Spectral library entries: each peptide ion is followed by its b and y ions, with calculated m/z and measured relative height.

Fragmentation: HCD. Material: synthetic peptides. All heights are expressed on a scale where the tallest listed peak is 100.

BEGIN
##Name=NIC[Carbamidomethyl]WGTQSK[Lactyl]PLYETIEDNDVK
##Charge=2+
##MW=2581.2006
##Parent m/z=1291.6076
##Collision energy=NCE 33
1435.695 <100> <y12>
719.321 <86> <y6>
228.134 <63> <b2>
475.251 <57> <y4>
933.452 <51> <y8>
1062.495 <48> <y9>
246.181 <47> <y2>
147.113 <30> <y1>
590.278 <29> <y5>
END

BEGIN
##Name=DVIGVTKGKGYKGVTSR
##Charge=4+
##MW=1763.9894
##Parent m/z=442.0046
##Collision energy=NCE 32
479.944 <100> <y14+++>
517.639 <78> <y15+++>
641.367 <47> <y12++>
519.289 <36> <y5>
719.412 <25> <y14++>
215.103 <24> <b2>
526.796 <23> <y10++>
427.914 <18> <y12+++>
363.199 <14> <y3>
460.937 <14> <y13+++>
590.844 <14> <y11++>
175.119 <12> <y1>
324.195 <6> <y6++>
690.902 <6> <y13++>
462.267 <5> <y4>
434.238 <4> <y8++>
647.383 <4> <y6>
867.468 <4> <y8>
498.285 <3> <y9++>
1052.585 <3> <y10>
262.151 <2> <y2>
394.231 <2> <y11+++>
END

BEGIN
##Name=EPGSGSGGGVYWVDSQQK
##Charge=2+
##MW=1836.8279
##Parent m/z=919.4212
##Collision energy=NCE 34
605.289 <100> <y5>
605.299 <100> <y10++>
890.437 <87> <y7>
1053.500 <83> <y8>
490.262 <77> <y4>
704.357 <62> <y6>
1323.633 <46> <y12>
1209.590 <25> <y10>
275.171 <25> <y2>
1410.665 <21> <y13>
1266.611 <20> <y11>
1467.686 <17> <y14>
1152.568 <13> <y9>
147.113 <11> <y1>
854.900 <10> <y17++>
403.230 <10> <y3>
948.406 <9> <b11>
1611.740 <9> <y16>
785.342 <7> <b10>
227.103 <7> <b2>
1134.485 <6> <b12>
428.178 <6> <b5>
806.374 <4> <y16++>
572.231 <3> <b7>
END

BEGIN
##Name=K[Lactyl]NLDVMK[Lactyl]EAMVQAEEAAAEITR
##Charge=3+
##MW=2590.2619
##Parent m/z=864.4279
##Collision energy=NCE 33
1060.527 <100> <y10>
989.490 <81> <y9>
1188.585 <79> <y11>
660.367 <64> <y6>
731.405 <64> <y7>
860.447 <50> <y8>
1173.582 <46> <b9>
551.776 <42> <b8++>
589.330 <36> <y5>
1287.654 <36> <y12>
773.386 <36> <b6>
487.255 <30> <b7++>
175.119 <27> <y1>
518.293 <26> <y4>
642.346 <25> <b5>
543.277 <20> <b4>
315.166 <20> <b2>
587.295 <18> <b9++>
389.251 <18> <y3>
973.502 <18> <b7>
1304.622 <17> <b10>
276.167 <14> <y2>
1102.545 <14> <b8>
428.250 <11> <b3>
1418.694 <9> <y13>
801.897 <6> <b13++>
END

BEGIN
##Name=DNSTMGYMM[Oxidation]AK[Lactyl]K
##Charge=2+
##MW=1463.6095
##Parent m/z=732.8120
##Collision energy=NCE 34
147.113 <100> <y1>
916.427 <79> <y7>
230.077 <77> <b2>
347.229 <64> <y2>
1047.467 <48> <y8>
696.342 <34> <y5>
418.266 <34> <y3>
565.301 <33> <y4>
859.405 <18> <y6>
317.109 <16> <b3>
1148.515 <14> <y9>
1235.547 <9> <y10>
END

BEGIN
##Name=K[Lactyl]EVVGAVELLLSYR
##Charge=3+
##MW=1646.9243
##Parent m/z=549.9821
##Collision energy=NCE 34
338.182 <100> <y2>
737.414 <46> <b13++>
175.119 <32> <y1>
538.298 <29> <y4>
893.509 <22> <y7>
764.466 <20> <y6>
992.578 <17> <y8>
651.382 <17> <y5>
560.822 <16> <y10++>
END

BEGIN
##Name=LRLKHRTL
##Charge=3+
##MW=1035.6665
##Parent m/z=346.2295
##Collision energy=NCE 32
526.310 <100> <y4>
270.192 <65> <b2>
389.251 <54> <y3>
462.299 <46> <y7++>
263.658 <32> <y4++>
511.371 <29> <b4>
654.405 <15> <y5>
383.277 <12> <b3>
132.102 <7> <y1>
233.150 <6> <y2>
648.430 <5> <b5>
402.769 <4> <b6++>
767.489 <4> <y6>
END

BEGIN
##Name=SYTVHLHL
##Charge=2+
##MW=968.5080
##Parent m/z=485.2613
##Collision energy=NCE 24
719.420 <100> <y6>
419.714 <47> <b7++>
251.103 <36> <b2>
360.214 <35> <y6++>
132.102 <30> <y1>
519.304 <28> <y4>
618.372 <26> <y5>
441.745 <16> <y7++>
269.161 <14> <y2>
352.150 <12> <b3>
382.245 <11> <y3>
260.156 <4> <y4++>
588.278 <3> <b5>
END

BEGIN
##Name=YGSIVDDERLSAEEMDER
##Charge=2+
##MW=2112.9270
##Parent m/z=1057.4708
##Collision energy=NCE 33
304.162 <100> <y2>
682.809 <39> <y11++>
175.119 <31> <y1>
1810.780 <27> <b16>
740.323 <19> <y12++>
308.124 <14> <b3>
966.383 <12> <y8>
679.272 <10> <y5>
1079.467 <9> <y9>
618.288 <9> <y10++>
618.299 <9> <b11++>
550.229 <7> <y4>
221.092 <5> <b2>
1939.823 <4> <b17>
419.188 <4> <y3>
END

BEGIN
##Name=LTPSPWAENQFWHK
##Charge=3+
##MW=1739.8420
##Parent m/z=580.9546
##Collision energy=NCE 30
671.820 <100> <y10++>
215.139 <33> <b2>
763.862 <27> <y12++>
715.336 <24> <y11++>
1059.501 <20> <y8>
147.113 <13> <y1>
988.464 <12> <y7>
617.319 <11> <y4>
284.172 <10> <y2>
623.294 <10> <y9++>
859.421 <9> <y6>
470.251 <8> <y3>
1245.580 <8> <y9>
530.254 <6> <y8++>
1342.633 <6> <y10>
814.386 <3> <y13++>
430.214 <2> <y6++>
745.378 <2> <y5>
399.224 <1> <b4>
END

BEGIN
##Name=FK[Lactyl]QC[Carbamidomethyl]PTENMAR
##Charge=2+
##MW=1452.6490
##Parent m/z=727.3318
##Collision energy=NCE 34
818.383 <100> <y7>
348.192 <52> <b2>
175.119 <27> <y1>
476.250 <14> <b3>
491.239 <14> <y4>
721.330 <8> <y6>
640.276 <7> <b10++>
409.695 <7> <y7++>
246.156 <5> <y2>
489.710 <4> <y8++>
END

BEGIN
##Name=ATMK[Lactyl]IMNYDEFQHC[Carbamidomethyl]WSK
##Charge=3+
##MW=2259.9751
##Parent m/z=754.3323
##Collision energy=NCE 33
147.113 <100> <y1>
618.759 <49> <y9++>
234.145 <43> <y2>
420.224 <38> <y3>
504.249 <33> <b4>
173.092 <27> <b2>
290.631 <25> <y4++>
END

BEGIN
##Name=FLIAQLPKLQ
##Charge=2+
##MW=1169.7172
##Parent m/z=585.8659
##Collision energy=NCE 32
485.308 <100> <y4>
261.160 <89> <b2>
797.488 <44> <y7>
598.392 <28> <y5>
910.572 <26> <y8>
374.244 <18> <b3>
726.451 <14> <y6>
911.571 <9> <b8>
260.160 <7> <y2>
388.255 <6> <y3>
445.281 <6> <b4>
573.340 <6> <b5>
147.076 <5> <y1>
686.424 <4> <b6>
1023.656 <2> <y9>
1024.655 <2> <b9>
363.729 <1> <y6++>
END

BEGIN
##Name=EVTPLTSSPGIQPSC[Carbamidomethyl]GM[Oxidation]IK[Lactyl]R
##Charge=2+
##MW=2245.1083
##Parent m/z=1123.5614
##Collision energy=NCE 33
175.119 <100> <y1>
229.118 <45> <b2>
375.235 <30> <y2>
330.166 <24> <b3>
641.350 <21> <b6>
488.319 <18> <y3>
540.303 <17> <b5>
692.376 <13> <y5>
815.415 <13> <b8>
728.383 <12> <b7>
1334.656 <11> <y11>
END